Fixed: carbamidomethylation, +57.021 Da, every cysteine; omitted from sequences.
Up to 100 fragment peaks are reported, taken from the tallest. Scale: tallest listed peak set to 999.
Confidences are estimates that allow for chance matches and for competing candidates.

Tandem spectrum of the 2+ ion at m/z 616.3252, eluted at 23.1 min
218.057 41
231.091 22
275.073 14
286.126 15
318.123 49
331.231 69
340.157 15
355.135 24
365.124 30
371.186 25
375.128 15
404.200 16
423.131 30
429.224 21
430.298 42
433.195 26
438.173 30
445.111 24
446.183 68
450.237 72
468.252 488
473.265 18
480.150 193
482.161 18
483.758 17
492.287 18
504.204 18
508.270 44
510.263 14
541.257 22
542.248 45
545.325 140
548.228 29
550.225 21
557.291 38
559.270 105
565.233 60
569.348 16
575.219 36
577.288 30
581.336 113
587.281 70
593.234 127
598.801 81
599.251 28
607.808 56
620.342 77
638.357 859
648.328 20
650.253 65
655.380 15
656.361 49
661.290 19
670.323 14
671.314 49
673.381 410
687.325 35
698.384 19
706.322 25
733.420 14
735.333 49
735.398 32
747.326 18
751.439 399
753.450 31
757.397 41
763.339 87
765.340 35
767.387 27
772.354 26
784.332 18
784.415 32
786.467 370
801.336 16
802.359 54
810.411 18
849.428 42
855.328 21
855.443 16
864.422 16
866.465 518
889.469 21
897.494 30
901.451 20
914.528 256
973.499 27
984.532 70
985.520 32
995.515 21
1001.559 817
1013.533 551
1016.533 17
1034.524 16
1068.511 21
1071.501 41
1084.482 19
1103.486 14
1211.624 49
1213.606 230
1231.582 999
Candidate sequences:
1. TESQLQDVLAK, 0.99
Modified residues: none
Chemical formula: C52H90N14O20
Protein: Golgi SNAP receptor complex member 1 (PDIGIT_LOCUS643, A0A9W4XGF5)
What each peak is: 331.231 [y3], 430.298 [y4], 545.325 [y5], 673.381 [y6], 786.467 [y7], 914.528 [y8], 1001.559 [y9], 318.123 [b3], 446.183 [b4], 559.270 [b5], 687.325 [b6], 802.359 [b7], 655.380 [y6-H2O], 656.361 [y6-NH3], 897.494 [y8-NH3], 984.532 [y9-NH3], 557.291 [y10-NH3++], 541.257 [b5-H2O], 542.248 [b5-NH3], 784.332 [b7-H2O], 1068.511 [b10-NH3], 607.808 [parent-NH3++]

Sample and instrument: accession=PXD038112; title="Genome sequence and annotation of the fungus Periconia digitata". Organism: Periconia digitata. Conditions of this sample: strain: Y3 (CNCM I-4278); material: mycelium. The peptides come from proteins digested with trypsin. Which instrument? timsTOF Pro.